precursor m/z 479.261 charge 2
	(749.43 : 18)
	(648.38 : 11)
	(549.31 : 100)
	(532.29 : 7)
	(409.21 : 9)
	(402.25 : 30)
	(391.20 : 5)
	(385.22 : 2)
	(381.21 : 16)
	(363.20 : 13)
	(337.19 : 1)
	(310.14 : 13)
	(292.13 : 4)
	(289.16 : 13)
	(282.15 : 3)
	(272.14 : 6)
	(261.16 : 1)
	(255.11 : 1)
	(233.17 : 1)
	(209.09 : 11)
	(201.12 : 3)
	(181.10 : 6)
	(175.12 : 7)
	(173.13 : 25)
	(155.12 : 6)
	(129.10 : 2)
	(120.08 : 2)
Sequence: (pyro)-QPTVFLNR (0.99)
Modifications: cyclisation to pyroglutamate on the N-terminus | Molecular formula: C44H68N12O12 | Theoretical neutral mass: 956.5080 Da | Share of listed intensity explained: 93% | Bond coverage: 6 of 7 | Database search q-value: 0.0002 | Precursor neutral mass: 956.507 Da
Fragment ions: 175.12 (y1) | 289.16 (y2) | 402.25 (y3) | 549.31 (y4) | 648.38 (y5) | 749.43 (y6) | 209.09 (b2) | 310.14 (b3) | 409.21 (b4) | 272.14 (y2-17) | 385.22 (y3-17) | 532.29 (y4-17) | 292.13 (b3-18) | 391.20 (b4-18) | 181.10 (a2) | 282.15 (a3) | 381.21 (a4) | 173.13 (TV-28 internal) | 201.12 (TV internal) | 233.17 (FL-28 internal) | 261.16 (FL internal) | 120.08 (Imm-F)

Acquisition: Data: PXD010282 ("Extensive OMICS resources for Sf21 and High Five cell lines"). Organisms in this study: Spodoptera frugiperda and Trichoplusia ni. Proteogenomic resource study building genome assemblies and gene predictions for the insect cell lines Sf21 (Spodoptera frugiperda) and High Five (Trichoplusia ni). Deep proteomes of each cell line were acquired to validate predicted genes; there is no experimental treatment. Conditions of this sample: strain: High Five; material: cells; extract: tryptic peptides, high pH reversed-phase prefractionated; method: MaxQuant Andromeda peak list, HCD FTMS. The protein sample was treated with trypsin for digestion. The software merged each recognised isotope cluster into one peak at charge 1.